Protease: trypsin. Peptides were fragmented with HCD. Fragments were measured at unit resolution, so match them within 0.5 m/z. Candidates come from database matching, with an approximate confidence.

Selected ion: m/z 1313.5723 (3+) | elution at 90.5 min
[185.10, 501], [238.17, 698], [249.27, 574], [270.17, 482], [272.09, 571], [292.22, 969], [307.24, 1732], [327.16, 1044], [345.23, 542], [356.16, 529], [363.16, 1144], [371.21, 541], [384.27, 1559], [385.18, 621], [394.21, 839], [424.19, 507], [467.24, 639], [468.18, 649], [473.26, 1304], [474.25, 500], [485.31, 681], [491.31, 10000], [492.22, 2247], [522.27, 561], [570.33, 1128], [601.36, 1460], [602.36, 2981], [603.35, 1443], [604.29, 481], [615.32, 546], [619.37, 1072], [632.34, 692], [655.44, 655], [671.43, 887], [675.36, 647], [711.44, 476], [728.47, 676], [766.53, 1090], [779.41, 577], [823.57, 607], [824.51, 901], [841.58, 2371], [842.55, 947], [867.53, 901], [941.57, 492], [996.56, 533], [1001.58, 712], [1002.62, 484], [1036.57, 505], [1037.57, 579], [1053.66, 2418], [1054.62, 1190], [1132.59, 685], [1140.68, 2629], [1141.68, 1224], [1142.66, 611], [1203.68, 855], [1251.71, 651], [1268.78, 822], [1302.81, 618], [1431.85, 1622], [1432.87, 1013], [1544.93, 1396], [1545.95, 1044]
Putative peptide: ADPSAQTGIC(cam)MAVEGDNC(cam)VFDGVIYQSGETFQPSC(cam)K (prob. 99%)
Mods: carbamidomethylation on C10, carbamidomethylation on C18 and carbamidomethylation on C35 | Molecular formula: C165H252N44O60S4 | Calculated monoisotopic mass: 3937.6903 Da | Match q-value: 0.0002
Assignments: y2 (307.24), y3 (394.21), y4 (491.31), y5 (619.37), y6 (766.53), y7 (867.53), y8 (996.56), y9 (1053.66), y10 (1140.68), y11 (1268.78), y13 (1544.93), b4 (371.21), b6 (570.33), b7 (671.43), b8 (728.47), b9 (841.58), b10 (1001.58), b11 (1132.59), b12 (1203.68), b13 (1302.81), y4-H2O (473.26), y5-H2O (601.36), y9-NH3 (1036.57), y11-NH3 (1251.71), b8-NH3 (711.44), b9-H2O (823.57), b9-NH3 (824.51), y5-NH3 or b12²⁺ (602.36), y12 or b14 (1431.85), y4-H2O iso1 (474.25), y4 iso1 (492.22), b9 iso1 (842.55), b10 iso1 (1002.62), y9 iso1 (1054.62), y10 iso1 (1141.68), y13 iso1 (1545.95)